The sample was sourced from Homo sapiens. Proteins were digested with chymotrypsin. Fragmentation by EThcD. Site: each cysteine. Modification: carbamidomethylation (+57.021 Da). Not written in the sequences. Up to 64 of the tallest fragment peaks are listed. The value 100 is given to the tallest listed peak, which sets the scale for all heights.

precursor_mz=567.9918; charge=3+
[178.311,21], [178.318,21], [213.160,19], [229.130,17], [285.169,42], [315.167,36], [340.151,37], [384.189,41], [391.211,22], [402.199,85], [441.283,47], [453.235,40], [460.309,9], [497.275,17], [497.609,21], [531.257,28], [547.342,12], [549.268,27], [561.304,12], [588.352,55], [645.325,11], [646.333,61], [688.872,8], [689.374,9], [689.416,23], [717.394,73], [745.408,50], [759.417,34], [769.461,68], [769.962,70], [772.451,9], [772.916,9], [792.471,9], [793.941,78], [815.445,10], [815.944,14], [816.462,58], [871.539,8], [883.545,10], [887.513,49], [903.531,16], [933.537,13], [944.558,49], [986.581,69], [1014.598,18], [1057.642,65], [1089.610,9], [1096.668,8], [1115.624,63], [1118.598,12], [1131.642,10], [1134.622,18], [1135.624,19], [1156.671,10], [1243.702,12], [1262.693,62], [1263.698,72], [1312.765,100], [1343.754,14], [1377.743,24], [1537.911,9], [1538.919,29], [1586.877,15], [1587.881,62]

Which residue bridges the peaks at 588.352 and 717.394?
The distance between the peaks is 129.042, which fits the residue mass of glutamate (E), 129.043.

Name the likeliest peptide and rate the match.
VLPNFEVKITPGKPY [99%]

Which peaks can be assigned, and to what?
[(213.160, "b2"), (391.211, "z3"), (441.283, "c4"), (497.275, "y13(3+)"), (497.609, "y13(3+) 13C"), (561.304, "y5"), (588.352, "c5"), (645.325, "y6-NH3"), (646.333, "z6"), (688.872, "z12(2+)"), (689.374, "z12(2+) 13C"), (717.394, "c6"), (745.408, "y13(2+)"), (759.417, "z7"), (769.461, "c14(2+)"), (769.962, "c14(2+) 13C"), (793.941, "z14(2+)"), (816.462, "c7"), (887.513, "z8"), (903.531, "y8"), (944.558, "c8"), (986.581, "z9"), (1057.642, "c9"), (1115.624, "z10"), (1131.642, "y10"), (1262.693, "z11"), (1263.698, "z11+H"), (1312.765, "c12"), (1377.743, "z12+H"), (1537.911, "c14"), (1586.877, "z14"), (1587.881, "z14+H")]